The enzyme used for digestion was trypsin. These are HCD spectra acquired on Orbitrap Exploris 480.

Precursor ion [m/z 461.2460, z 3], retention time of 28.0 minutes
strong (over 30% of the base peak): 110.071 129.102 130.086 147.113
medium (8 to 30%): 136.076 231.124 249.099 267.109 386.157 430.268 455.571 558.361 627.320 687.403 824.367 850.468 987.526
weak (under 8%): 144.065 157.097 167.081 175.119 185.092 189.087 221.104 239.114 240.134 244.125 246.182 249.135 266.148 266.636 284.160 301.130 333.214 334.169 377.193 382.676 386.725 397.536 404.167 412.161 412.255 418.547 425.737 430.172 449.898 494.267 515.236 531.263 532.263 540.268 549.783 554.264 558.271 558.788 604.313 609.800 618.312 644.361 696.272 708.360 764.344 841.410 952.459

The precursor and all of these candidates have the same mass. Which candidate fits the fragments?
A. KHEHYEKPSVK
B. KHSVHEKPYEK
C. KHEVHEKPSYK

A: KHEHYEKPSVK.

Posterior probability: 99%
Ion assignments:
110.071,imm(H)
129.102,y1-H2O
130.086,y1-NH3
136.076,imm(Y)
147.113,y1
157.097,PS-CO internal
167.081,PS-H2O internal
185.092,PS internal
239.114,HE-CO internal
246.182,y2
249.099,HE-H2O internal
249.135,b2-NH3
266.148,PSV-H2O internal
266.636,b4^2+
267.109,HE internal
284.160,PSV internal
301.130,HY internal
333.214,y3
377.193,b3-H2O
386.157,HEH-H2O internal
404.167,HEH internal
412.161,EHY-H2O internal
412.255,y4-H2O
418.547,y10^3+
425.737,y7^2+
430.172,EHY internal
430.268,y4
455.571,p-NH3^3+
494.267,y8^2+
515.236,b4-NH3
532.263,b4
549.783,y9-H2O^2+
558.271,HYEK internal
558.361,y5
558.788,y9^2+
609.800,b10-NH3^2+
618.312,b10^2+
627.320,y10^2+
687.403,y6
824.367,b6
850.468,y7
952.459,b7
987.526,y8